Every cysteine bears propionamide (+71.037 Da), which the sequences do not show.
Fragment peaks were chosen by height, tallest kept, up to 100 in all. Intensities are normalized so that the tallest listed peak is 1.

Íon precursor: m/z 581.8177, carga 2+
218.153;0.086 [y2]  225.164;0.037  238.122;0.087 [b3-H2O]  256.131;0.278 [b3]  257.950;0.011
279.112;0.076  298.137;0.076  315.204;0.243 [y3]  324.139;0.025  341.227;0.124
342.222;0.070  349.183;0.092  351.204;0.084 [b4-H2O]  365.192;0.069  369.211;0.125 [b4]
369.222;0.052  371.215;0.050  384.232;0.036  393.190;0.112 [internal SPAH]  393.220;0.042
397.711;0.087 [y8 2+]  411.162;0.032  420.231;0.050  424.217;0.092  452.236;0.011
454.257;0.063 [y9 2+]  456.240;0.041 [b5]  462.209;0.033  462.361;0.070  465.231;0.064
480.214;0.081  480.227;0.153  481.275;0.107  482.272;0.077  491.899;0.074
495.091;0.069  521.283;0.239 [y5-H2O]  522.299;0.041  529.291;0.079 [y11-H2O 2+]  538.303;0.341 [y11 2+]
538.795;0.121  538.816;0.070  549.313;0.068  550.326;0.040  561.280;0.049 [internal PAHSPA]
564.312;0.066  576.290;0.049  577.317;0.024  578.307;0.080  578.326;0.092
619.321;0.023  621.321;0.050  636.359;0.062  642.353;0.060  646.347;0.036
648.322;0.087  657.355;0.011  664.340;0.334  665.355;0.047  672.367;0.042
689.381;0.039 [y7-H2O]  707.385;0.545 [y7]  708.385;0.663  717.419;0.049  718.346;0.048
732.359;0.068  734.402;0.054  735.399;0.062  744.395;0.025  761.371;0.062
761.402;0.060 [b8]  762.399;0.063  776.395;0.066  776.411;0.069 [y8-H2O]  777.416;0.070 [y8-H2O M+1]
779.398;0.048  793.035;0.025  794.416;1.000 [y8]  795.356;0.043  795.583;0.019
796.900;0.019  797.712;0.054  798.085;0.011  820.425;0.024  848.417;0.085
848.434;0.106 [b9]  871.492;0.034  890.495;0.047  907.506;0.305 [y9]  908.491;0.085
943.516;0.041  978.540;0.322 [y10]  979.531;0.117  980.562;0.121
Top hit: SPALSPAHSPAK
Confidence: 99%
Alternative assignments: none close
Matched intensity: 47%; Organism: Homo sapiens; Peptide ends: one end was not made by the enzyme; Residues the ladder does not order: P6-H8, A11-K12

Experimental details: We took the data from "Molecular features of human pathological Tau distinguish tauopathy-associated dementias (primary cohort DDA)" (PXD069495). The specimen is from Homo sapiens. Sample details: material: cerebral cortex; clinical group: chronic traumatic encephalopathy; extract: sarkosyl-insoluble fraction. The peptides result from digestion with trypsin. Instrument: timsTOF Pro.